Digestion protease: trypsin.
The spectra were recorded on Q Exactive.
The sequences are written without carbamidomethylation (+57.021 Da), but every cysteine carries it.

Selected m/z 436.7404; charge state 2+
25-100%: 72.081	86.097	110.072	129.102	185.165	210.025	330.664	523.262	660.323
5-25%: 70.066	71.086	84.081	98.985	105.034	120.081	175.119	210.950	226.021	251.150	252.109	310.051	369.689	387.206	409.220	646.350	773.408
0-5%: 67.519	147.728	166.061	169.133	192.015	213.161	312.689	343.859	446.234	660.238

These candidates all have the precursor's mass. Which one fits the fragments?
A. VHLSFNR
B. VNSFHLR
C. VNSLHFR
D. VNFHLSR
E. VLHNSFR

Best fit: E
How many b and y ions match? 4 for A, 3 for B, 3 for C, 3 for D and 8 for E.

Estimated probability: 99%
Ion assignments: 175.119 [y1]; 409.220 [y3]; 523.262 [y4]; 660.323 [y5]; 330.664 [y5++]; 773.408 [y6]; 387.206 [y6++]; 213.161 [b2]; 185.165 [a2]; 251.150 [int LH]; 252.109 [int HN]; 72.081 [Imm-V]; 86.097 [Imm-L/I]; 110.072 [Imm-H]; 120.081 [Imm-F]